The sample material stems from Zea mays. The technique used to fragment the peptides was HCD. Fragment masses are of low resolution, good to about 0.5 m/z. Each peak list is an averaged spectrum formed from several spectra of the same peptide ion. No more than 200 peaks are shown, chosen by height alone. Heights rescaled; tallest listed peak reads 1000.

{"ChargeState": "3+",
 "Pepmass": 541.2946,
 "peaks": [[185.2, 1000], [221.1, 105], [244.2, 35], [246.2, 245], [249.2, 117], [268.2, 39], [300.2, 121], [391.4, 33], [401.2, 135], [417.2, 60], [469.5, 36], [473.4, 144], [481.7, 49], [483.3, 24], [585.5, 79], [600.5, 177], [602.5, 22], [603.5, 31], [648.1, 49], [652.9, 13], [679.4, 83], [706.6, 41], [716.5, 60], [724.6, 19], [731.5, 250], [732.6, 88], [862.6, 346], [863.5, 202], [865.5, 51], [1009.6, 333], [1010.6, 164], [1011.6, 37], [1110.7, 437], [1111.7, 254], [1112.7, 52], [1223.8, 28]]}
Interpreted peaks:
246.2 y(2)
600.5 y(5)
731.5 y(6)
862.6 y(7)
1009.6 y(8)
1110.7 y(9)
1223.8 y(10)
648.1 y(11)²⁺
603.5 y(10)-H2O²⁺
185.2 a(2)
300.2 a(3)
585.5 a(6)
732.6 y(6) iso1
863.5 y(7) iso1
1010.6 y(8) iso1
1111.7 y(9) iso1
Proposed sequence: LVDAITFMMKPEVK
How sure: confident
Residues the ladder does not order: L1-D3, K10-E12, V13-K14